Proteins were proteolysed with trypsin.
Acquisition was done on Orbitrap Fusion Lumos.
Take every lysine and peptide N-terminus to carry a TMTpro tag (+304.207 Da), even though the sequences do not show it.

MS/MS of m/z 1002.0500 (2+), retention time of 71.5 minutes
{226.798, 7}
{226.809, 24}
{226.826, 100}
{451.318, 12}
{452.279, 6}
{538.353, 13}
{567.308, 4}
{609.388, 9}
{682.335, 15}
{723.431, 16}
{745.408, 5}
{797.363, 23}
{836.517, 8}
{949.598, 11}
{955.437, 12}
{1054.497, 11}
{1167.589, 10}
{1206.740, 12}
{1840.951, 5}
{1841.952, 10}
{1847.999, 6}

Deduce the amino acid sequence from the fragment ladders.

In neutral form, the 2+ precursor at m/z 1002.0500 has a mass of 2002.085 Da.

y series (read from the C-terminus; start 19.018, water plus a proton):
y1 451.318: +432.300 = K(+304.21)
y2 538.353: +87.035 = S
y3 609.388: +71.035 = A
y4 723.431: +114.043 = N
y5 836.517: +113.086 = L/I
y6 949.598: +113.081 = L/I
y? 1206.740: +257.142 = a gap that could be R + T
End of the y ladder to MH+: 796.35 = an unread stretch

In the b series, reading runs from the N-terminus and begins at a proton (1.007):
b1 452.279: +451.272 = F with the terminal +304.21
b2 567.308: +115.029 = D
b3 682.335: +115.027 = D
b4 797.363: +115.028 = a gap consistent with D
b6 955.437: +158.074 = a gap that could be A + S, or G + T
b7 1054.497: +99.060 = V
b8 1167.589: +113.092 = L/I

Sequence with mass gaps: FDD(115.028 Da)(158.074 Da)VLLNASK. I and L are not distinguished.

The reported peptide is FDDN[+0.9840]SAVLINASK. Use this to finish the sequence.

- N[+0.9840]: calculated 115.027, observed 115.028
- SA: calculated 158.069, observed 158.074
Calculated mass 2002.087 Da; observed 2002.085 Da.

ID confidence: 0.99
Explained peaks: 451.318 [y1], 538.353 [y2], 609.388 [y3], 723.431 [y4], 836.517 [y5], 949.598 [y6], 1206.740 [y9], 452.279 [b1], 567.308 [b2], 682.335 [b3], 797.363 [b4], 955.437 [b6], 1054.497 [b7], 1167.589 [b8]